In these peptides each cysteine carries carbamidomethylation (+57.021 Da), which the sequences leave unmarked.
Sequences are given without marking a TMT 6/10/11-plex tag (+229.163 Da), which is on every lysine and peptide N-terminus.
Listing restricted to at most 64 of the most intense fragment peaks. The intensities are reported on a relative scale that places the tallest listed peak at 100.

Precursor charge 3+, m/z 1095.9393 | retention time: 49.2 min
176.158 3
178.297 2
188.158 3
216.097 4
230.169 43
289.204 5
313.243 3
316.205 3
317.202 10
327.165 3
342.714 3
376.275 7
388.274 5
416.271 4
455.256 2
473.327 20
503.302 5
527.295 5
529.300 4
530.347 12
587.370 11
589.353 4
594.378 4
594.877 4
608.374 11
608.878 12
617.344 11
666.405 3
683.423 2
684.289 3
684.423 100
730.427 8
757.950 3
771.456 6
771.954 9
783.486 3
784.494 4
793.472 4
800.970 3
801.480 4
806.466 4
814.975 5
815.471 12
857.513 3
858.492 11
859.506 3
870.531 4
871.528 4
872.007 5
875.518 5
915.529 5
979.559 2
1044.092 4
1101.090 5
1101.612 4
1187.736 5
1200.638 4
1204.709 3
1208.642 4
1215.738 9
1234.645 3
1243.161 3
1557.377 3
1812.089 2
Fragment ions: 376.275 y1 +K, 473.327 y2 +P, 530.347 y3 +G, 587.370 y4 +G, 684.423 y5 +P, 342.714 y5^2+, 783.486 y6 +V, 870.531 y7 +S, 1200.638 y10 +N[Deamidated]TN, 317.202 b1 +S, 416.271 b2 +V, 503.302 b3 +S, 617.344 b4 +N, 730.427 b5 +L, 858.492 b6 +Q, 1215.738 b7 +K, 608.374 b7^2+, 771.456 b10^2+ +PTQ, 814.975 b11^2+ +S, 1101.090 b16^2+, 1208.642 b18^2+ +TN, 806.466 b11-17^2+, 1243.161 b19-18^2+, 289.204 a1, 388.274 a2, 589.353 a4, 216.097 internal QS, 327.165 internal PTQ, 230.169 tag ion, 608.878 b7^2+ iso1, 771.954 b10^2+ iso1, 871.528 y7 iso1
Possible sequences:
#1 SVSNLQKPTQSISQEN[Deamidated]TNSVPGGPK [0.70]
#2 SVSNLQKPTQ[Deamidated]SISQENTNSVPGGPK [0.15]
#3 SVSNLQKPTQSISQENTN[Deamidated]SVPGGPK [0.05]
These differ only in where the modification sits.
Neutral mass: 3284.796 Da

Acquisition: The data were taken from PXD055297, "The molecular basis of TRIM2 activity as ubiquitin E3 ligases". The study covers Homo sapiens and Mus musculus. Conditions of this sample: method: TMT isobaric labelling, high pH reversed-phase fractionation, nanoLC-MS/MS DDA; fraction: fraction 3. Digestion: trypsin. MS2 fragmentation method: HCD.